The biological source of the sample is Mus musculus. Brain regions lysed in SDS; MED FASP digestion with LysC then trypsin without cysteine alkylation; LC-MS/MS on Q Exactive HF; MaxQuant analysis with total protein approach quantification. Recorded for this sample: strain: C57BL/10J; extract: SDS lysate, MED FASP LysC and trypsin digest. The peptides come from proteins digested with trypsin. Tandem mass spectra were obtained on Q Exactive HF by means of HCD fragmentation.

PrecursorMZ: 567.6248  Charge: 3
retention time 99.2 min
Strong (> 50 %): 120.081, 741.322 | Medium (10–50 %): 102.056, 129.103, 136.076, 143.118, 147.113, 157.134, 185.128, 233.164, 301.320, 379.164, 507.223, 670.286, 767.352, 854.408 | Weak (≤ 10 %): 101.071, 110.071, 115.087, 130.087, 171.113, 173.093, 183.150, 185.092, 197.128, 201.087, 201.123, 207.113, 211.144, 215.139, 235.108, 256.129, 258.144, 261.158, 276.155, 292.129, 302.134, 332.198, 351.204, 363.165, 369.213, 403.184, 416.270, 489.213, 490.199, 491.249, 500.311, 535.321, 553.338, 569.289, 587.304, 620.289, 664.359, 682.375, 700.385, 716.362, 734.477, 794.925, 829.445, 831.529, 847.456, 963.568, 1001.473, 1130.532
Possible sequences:
1. LALTTAEFLAYQCEK (near certain, 99%)
Modified residues: none | Elemental formula: C77H121N17O24S | Precursor mass error: +2.0 ppm | Share of listed intensity explained: 78% | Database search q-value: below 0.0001 | Precursor neutral mass: 1699.853 Da | Order not fixed by the main ion series: L1-A2, L3-T5, A6-E7
Fragment assignments: immonium Q = 101.07; immonium E = 102.06; immonium F = 120.08; y1-H2O+ = 129.10; y1-NH3+ = 130.09; immonium Y = 136.08; y1+ = 147.11; a2+ = 157.13; internal TA = 173.09; b2+ = 185.13; internal LT-H2O = 197.13; internal AE = 201.09; internal AY-CO = 207.11; internal LT = 215.14; internal FL-CO = 233.16; internal AY = 235.11; y2-H2O+ = 258.14; internal FL = 261.16; y2+ = 276.16; internal YQ = 292.13; internal TAE = 302.13; internal FLA = 332.20; internal AYQ = 363.17; y3+ = 379.16; internal TTAE = 403.18; y4-H2O+ = 489.21; y4-NH3+ = 490.20; b5+ = 500.31; y4+ = 507.22; b6-H2O+ = 553.34; y5+ = 670.29; b7-H2O+ = 682.38; b7+ = 700.39; y6+ = 741.32; b8-H2O+ = 829.45; b8+ = 847.46; y7+ = 854.41; y8+ = 1001.47